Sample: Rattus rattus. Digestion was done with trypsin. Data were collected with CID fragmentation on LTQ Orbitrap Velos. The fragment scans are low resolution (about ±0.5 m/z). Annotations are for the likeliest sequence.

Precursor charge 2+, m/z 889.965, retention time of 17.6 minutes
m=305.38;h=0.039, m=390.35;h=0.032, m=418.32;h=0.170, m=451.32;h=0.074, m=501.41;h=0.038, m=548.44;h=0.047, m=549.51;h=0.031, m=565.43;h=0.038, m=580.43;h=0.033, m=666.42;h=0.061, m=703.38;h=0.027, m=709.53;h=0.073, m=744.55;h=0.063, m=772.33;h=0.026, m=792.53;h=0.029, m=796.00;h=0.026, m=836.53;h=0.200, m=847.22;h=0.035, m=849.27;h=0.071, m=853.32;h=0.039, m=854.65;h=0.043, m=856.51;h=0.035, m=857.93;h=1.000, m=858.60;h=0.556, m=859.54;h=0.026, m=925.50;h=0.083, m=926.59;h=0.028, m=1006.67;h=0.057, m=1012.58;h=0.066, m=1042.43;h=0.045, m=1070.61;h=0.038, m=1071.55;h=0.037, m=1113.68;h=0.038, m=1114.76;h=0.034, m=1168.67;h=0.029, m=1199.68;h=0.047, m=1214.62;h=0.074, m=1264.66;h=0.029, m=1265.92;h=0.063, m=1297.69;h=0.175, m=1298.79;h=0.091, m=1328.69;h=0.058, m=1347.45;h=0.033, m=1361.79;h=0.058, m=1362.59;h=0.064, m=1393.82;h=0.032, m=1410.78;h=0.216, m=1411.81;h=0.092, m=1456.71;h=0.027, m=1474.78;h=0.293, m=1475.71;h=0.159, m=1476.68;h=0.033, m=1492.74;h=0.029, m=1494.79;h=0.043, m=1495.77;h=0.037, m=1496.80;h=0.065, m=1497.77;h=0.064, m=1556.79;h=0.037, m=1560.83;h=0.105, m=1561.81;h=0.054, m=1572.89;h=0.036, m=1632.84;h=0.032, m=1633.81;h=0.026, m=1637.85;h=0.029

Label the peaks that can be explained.
y_1 +K[iTRAQ8plex] 451.32
y_2 +E 580.43
y_3 +E 709.53
y_5 +SE 925.50
y_6 +S 1012.58
y_7 +T 1113.68
y_8 +T 1214.62
y_9 +M[Oxidation] 1361.79
b_1 +[iTRAQ8plex]-I 418.32
b_2 +M[Oxidation] 565.43
b_3 +T 666.42
b_7 1070.61
b_8 +E 1199.68
b_9 +E 1328.69
b_5-H2O 836.53
a_1 390.35
y_5 isotope 926.59
y_7 isotope 1114.76

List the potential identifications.
[iTRAQ8plex]-IM[Oxidation]TTSSEEEK[iTRAQ8plex] (0.99)

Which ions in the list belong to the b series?
b1, b2, b3, b7, b8 and b9.

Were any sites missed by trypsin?
None were missed.

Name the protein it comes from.
Dystonin (Dst, A0A8I5ZQD4, Rattus norvegicus), residues 5988 to 5997 (other genes whose proteins hold it: 1).

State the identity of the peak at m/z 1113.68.
Ion: y_7. m/z: 1113.68. Corresponds to the last 7 residues (TSSEEEK), charge 1+.